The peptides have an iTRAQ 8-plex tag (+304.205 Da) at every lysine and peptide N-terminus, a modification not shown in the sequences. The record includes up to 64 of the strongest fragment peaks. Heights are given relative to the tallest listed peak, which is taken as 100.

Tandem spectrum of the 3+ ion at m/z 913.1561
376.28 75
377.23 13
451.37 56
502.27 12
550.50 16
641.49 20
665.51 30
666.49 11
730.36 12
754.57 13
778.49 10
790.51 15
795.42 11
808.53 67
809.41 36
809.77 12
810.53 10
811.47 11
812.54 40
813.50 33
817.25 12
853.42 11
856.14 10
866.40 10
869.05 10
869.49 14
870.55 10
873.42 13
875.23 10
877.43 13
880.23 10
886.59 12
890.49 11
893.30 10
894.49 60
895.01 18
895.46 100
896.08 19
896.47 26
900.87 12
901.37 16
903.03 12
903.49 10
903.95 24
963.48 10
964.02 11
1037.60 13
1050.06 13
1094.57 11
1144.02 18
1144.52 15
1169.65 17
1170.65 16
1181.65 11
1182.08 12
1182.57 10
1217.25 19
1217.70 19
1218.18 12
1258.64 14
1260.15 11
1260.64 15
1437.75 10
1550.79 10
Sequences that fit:
1) APPAPGAVSGSSGEVDELFDVK (confidence 90%)
Mods: only the fixed ones
Precursor error: +1.2 ppm
Intensity explained: 26%
Identified fragments:
376.28 b1
377.23 b1 M+1
451.37 y1
550.50 y2
641.49 b4
665.51 y3
666.49 y3 M+1
795.42 b6
812.54 y4
1094.57 b20²⁺
1169.65 y7
1181.65 y21²⁺
1437.75 y10-NH3

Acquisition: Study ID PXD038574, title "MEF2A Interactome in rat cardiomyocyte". Material from Rattus norvegicus was analysed. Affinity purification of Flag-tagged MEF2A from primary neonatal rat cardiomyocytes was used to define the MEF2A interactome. Conditions of this sample: strain: Sprague Dawley; material: primary neonatal cardiomyocytes; treatment: anti-Flag immunoprecipitation; medium: DMEM/F12 with 10% fetal bovine serum; mixed conditions: 3 Flag-MEF2A transfected and 3 non-transfected control IPs. Protease for the digest: trypsin. The instrument was Orbitrap Fusion, and the fragmentation method was CID. Expect fragment mass errors of up to 0.5 m/z.